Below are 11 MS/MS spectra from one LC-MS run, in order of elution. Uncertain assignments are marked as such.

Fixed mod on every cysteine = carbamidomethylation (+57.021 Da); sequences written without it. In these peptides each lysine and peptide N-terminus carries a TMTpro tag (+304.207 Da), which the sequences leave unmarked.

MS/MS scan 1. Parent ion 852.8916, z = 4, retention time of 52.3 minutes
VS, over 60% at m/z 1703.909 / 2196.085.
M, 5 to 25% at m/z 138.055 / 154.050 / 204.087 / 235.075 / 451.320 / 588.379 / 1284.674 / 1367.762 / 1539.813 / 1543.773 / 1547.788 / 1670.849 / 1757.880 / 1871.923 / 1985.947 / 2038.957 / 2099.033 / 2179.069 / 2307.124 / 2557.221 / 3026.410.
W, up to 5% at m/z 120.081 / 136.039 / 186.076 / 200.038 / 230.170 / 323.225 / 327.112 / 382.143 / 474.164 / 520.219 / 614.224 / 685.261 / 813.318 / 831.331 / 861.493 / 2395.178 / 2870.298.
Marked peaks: y1 +K = 451.320, y2 +H = 588.379, y4 +CL = 861.493, y23 = 2870.298, Imm-F = 120.081
Peptide: SM[+15.9949]FPSCEGTAQPLDNSMGDSDCLHK
Probability correct: 45%
Could also be: SMFPSCEGTAQPLDNSM[+15.9949]GDSDCLHK (15%)
Neutral mass: 3407.537 Da

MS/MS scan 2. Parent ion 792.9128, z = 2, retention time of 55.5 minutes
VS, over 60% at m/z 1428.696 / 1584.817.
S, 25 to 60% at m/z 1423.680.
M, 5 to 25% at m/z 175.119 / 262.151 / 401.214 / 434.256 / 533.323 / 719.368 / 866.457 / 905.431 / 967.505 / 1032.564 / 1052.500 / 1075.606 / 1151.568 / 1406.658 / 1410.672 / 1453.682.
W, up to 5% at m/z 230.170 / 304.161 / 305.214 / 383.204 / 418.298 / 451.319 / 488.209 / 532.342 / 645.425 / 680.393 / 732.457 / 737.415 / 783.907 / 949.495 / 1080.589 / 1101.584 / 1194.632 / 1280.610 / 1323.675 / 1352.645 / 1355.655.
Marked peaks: y1 +R = 175.119, y2 +S = 262.151, y6 = 719.368, y8 +GE = 905.431, y9 +F = 1052.500, y10 +V = 1151.568, b1 +E = 434.256, b2 +V = 533.323, b3 +F = 680.393, b4 +G = 737.415, b5 +E = 866.457, b6 +T = 967.505, b7 +L = 1080.589, b8 +N = 1194.632, b9 +E = 1323.675, y4-NH3 = 488.209, b6-H2O = 949.495, precursor-H2O++ = 783.907, precursor = 1584.817, tag ion = 305.214
Peptide: EVFGETLNESR
Probability correct: 99%
Error: -0.3 ppm
Explained intensity: 46%
Protein's organism: Rattus norvegicus
Neutral mass: 1583.811 Da

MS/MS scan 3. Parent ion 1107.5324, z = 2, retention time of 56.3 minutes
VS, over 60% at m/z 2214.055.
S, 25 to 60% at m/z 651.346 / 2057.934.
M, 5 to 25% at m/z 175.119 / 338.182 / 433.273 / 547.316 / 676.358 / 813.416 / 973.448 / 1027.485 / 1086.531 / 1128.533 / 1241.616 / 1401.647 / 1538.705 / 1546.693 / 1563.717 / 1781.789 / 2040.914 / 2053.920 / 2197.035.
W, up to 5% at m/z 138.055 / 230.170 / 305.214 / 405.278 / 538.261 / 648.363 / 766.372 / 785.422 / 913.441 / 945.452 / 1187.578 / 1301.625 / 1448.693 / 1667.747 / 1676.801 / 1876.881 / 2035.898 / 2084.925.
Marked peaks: y1 +R = 175.119, y2 +Y = 338.182, y4 +AE = 538.261, y5 +L = 651.346, y6 +D = 766.372, y7 +F = 913.441, y8 +N = 1027.485, y9 +T = 1128.533, y10 +L = 1241.616, y11 +C = 1401.647, y12 +H = 1538.705, y13 +E = 1667.747, y14 +N = 1781.789, b1 +Q = 433.273, b2 +N = 547.316, b3 +E = 676.358, b4 +H = 813.416, b5 +C = 973.448, b6 +L = 1086.531, b7 +T = 1187.578, b8 +N = 1301.625, b9 +F = 1448.693, b10 +D = 1563.717, b11 +L = 1676.801, b13 +AE = 1876.881, b10-NH3 = 1546.693, a1 = 405.278, a3 = 648.363, a4 = 785.422, a5 = 945.452, precursor = 2214.055, tag ion = 305.214
Peptide: QNEHCLTNFDLAEYR
Probability correct: 99%
Error: +0.3 ppm
Explained intensity: 78%
Protein's organism: Rattus norvegicus
Neutral mass: 2213.050 Da

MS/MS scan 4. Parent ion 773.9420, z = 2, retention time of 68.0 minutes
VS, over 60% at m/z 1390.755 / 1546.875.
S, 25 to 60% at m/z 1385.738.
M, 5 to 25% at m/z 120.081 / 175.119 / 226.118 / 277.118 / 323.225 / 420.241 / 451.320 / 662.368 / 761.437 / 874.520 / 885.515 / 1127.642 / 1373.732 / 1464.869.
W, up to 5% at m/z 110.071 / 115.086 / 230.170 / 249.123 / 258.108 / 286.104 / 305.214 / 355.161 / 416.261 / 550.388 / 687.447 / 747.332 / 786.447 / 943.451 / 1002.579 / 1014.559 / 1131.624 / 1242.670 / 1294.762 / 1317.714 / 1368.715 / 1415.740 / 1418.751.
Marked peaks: y1 +R = 175.119, y3 +QI = 416.261, y6 +LQE = 786.447, y7 +V = 885.515, y8 +E = 1014.559, y9 +I = 1127.642, b1 +D = 420.241, b3 +IE = 662.368, b4 +V = 761.437, b5 +L = 874.520, b6 +Q = 1002.579, b7 +E = 1131.624, precursor = 1546.875, tag ion = 305.214
Peptide: DIEVLQEQIR
Probability correct: 99%
Error: +0.5 ppm
Explained intensity: 48%
Protein's organism: Rattus norvegicus
Neutral mass: 1545.869 Da

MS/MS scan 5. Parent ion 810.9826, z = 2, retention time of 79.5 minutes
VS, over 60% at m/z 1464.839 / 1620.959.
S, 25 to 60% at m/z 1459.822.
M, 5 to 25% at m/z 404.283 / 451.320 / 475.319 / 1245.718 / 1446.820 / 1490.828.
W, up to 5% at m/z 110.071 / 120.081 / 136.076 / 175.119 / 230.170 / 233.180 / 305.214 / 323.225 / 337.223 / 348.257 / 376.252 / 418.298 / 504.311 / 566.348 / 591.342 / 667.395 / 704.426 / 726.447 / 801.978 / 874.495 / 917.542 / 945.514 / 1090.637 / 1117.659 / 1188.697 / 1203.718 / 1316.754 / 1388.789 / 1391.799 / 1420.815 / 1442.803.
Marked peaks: y1 +R = 175.119, y9 = 917.542, y11 +SI = 1117.659, y12 +A = 1188.697, y13 +G = 1245.718, b1 +A = 376.252, b3 +GA = 504.311, b4 +S = 591.342, b5 +I = 704.426, b7-H2O = 874.495, a1 = 348.257, precursor-H2O++ = 801.978, precursor = 1620.959, tag ion = 305.214
Peptide: AGASISTLAGLSLR
Probability correct: 90%
Error: -1.5 ppm
Explained intensity: 41%
Protein's organism: Rattus norvegicus
Neutral mass: 1619.951 Da

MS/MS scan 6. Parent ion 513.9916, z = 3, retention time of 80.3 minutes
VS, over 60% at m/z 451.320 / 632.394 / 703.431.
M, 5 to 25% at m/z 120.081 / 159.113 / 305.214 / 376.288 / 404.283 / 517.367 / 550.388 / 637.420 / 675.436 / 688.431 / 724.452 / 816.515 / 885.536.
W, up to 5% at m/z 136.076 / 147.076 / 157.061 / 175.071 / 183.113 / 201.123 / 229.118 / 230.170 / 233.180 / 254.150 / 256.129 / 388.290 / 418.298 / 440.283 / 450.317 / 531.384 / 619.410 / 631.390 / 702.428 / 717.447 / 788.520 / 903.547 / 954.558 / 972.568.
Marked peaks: y1 +K = 451.320, y2 +V = 550.388, y3 +S = 637.420, y4 +S = 724.452, b1 +V = 404.283, b2 +L = 517.367, b3 +D = 632.394, b4 +A = 703.431, b5 +L = 816.515, b6 +S = 903.547, y3-H2O = 619.410, b6-H2O = 885.536, b7-H2O = 972.568, a1 = 376.288, a4 = 675.436, a5 = 788.520, int. SS-CO = 147.076, int. SS-H2O = 157.061, int. SS = 175.071, int. LS-H2O = 183.113, int. LS = 201.123, int. LD = 229.118, tag ion = 305.214
Peptide: VLDALSSVK
Probability correct: 99%
Error: +0.1 ppm
Explained intensity: 89%
Protein's organism: Rattus norvegicus
Neutral mass: 1538.953 Da

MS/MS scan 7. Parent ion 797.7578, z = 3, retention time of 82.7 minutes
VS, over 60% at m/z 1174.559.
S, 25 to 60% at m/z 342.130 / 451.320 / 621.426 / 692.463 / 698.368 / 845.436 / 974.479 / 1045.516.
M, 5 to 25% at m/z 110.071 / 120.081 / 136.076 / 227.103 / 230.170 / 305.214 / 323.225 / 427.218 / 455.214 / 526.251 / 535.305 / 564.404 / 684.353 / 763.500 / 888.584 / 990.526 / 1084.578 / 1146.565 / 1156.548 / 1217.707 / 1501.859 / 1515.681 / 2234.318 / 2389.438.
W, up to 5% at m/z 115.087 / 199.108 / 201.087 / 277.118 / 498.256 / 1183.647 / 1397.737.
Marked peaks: y1 +K = 451.320, y2 +I = 564.404, y3 +G = 621.426, y4 +A = 692.463, y5 +A = 763.500, y9 = 1217.707, b2 +TE = 535.305, b3 +Y = 698.368, b4 +F = 845.436, b5 +E = 974.479, b6 +A = 1045.516, b7 +E = 1174.559, b10 +PED = 1515.681, b7-H2O = 1156.548, a7 = 1146.565, int. EP-CO = 199.108, int. EA = 201.087, int. EP = 227.103, int. FE = 277.118, int. PED = 342.130, int. PEDL = 455.214, int. PEDLA = 526.251, Imm-F = 120.081, Imm-Y = 136.076, tag ion = 305.214
Peptide: TEYFEAEPEDLAAGIK
Probability correct: 99%
Error: +0.6 ppm
Explained intensity: 85%
Protein's organism: Rattus norvegicus
Neutral mass: 2390.252 Da

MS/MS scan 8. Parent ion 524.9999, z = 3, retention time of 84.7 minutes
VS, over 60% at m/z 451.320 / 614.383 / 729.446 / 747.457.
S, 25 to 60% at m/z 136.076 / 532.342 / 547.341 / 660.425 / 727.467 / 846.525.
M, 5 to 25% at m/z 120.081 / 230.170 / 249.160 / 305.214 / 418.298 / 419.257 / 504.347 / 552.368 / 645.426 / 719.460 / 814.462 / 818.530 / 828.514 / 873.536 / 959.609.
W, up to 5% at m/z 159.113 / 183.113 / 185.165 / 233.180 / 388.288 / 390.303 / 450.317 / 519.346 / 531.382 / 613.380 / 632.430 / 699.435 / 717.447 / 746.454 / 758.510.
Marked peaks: y1 +K = 451.320, y2 +Y = 614.383, y3 +L = 727.467, b1 +L = 418.298, b2 +E = 547.341, b3 +L = 660.425, b4 +S = 747.457, b5 +V = 846.525, b6 +L = 959.609, b4-H2O = 729.446, b5-H2O = 828.514, a1 = 390.303, a2 = 519.346, a3 = 632.430, a4 = 719.460, a5 = 818.530, Imm-Y = 136.076, tag ion = 305.214
Peptide: LELSVLYK
Probability correct: 99%
Error: -0.3 ppm
Explained intensity: 77%
Protein's organism: Rattus norvegicus
Neutral mass: 1571.978 Da

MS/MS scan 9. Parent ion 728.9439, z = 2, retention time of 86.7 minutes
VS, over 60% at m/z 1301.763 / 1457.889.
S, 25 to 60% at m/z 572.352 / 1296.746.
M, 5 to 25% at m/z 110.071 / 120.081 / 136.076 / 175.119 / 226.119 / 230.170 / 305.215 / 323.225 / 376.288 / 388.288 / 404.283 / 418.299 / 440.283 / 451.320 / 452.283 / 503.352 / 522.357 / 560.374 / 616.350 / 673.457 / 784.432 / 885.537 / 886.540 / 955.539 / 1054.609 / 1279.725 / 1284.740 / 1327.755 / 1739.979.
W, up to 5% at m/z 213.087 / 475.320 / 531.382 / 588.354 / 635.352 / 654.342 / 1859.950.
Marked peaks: y1 +R = 175.119, y5 = 572.352, y7 +PD = 784.432, b1 +V = 404.283, b2 +V = 503.352, b3 +G = 560.374, b4 +L = 673.457, b6 +PD = 885.537, a1 = 376.288, tag ion = 305.215, b6 13C = 886.540
Peptide: VVGLPDLLGNR
Probability correct: 99%
Error: -0.1 ppm
Explained intensity: 21%
Protein's organism: Rattus norvegicus
Neutral mass: 1455.873 Da

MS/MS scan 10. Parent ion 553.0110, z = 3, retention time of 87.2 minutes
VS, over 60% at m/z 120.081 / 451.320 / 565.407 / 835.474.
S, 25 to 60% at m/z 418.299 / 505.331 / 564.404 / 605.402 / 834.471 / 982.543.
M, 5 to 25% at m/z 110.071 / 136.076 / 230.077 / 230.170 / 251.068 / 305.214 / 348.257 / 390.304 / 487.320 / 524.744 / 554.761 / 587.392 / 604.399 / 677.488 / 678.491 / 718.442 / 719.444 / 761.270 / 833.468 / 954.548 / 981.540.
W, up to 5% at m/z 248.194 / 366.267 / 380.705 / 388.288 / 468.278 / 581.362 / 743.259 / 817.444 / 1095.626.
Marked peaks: y1 +K = 451.320, y2 +I = 564.404, y3 +I = 677.488, b1 +I = 418.299, b2 +S = 505.331, b3 +V = 604.399, b4 +N = 718.442, b5 +D = 833.468, b2-H2O = 487.320, a1 = 390.304, int. ND = 230.077, Imm-F = 120.081, tag ion = 305.214
Peptide: ISVNDFIIK
Probability correct: 99%
Error: +0.3 ppm
Explained intensity: 47%
Protein's organism: Rattus norvegicus
Neutral mass: 1656.011 Da

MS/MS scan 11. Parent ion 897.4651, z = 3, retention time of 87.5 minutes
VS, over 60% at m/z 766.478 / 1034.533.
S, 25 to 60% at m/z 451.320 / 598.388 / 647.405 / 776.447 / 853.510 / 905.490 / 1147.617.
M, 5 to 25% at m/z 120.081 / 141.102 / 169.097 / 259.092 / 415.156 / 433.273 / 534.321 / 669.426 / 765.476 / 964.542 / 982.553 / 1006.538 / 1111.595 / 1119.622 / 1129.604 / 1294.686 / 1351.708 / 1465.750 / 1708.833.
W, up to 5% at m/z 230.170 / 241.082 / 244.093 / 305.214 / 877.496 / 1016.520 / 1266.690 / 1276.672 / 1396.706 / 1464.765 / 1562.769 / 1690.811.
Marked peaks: y1 +K = 451.320, y2 +F = 598.388, y3 +A = 669.426, y4 +P = 766.478, y5 +S = 853.510, y6 +E = 982.553, y7 +E = 1111.595, y10 +GNN = 1396.706, b1 +Q = 433.273, b2 +T = 534.321, b3 +L = 647.405, b4 +E = 776.447, b5 +E = 905.490, b6 +E = 1034.533, b7 +L = 1147.617, b8 +F = 1294.686, b9 +G = 1351.708, b10 +N = 1465.750, b12 +NE = 1708.833, y6-H2O = 964.542, b6-H2O = 1016.520, b7-H2O = 1129.604, b8-H2O = 1276.672, b11-NH3 = 1562.769, b12-H2O = 1690.811, a5 = 877.496, a6 = 1006.538, a7 = 1119.622, a8 = 1266.690, int. PA-CO = 141.102, int. PA = 169.097, int. EE-H2O = 241.082, int. NE = 244.093, int. EE = 259.092, int. GNNE = 415.156, Imm-F = 120.081, tag ion = 305.214
Peptide: QTLEEELFGNNEESPAFK
Probability correct: 99%
Error: +0.1 ppm
Explained intensity: 98%
Neutral mass: 2689.373 Da

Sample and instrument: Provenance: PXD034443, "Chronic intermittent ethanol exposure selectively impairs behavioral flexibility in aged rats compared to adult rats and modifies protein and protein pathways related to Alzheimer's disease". Sample: Rattus norvegicus. Sample conditions: material: hippocampus; time: young adult (8 weeks old at start); tmt mix: ethanol gavage and water gavage rats; fraction: 16. The proteins underwent trypsin digestion. MS used: Q Exactive HF.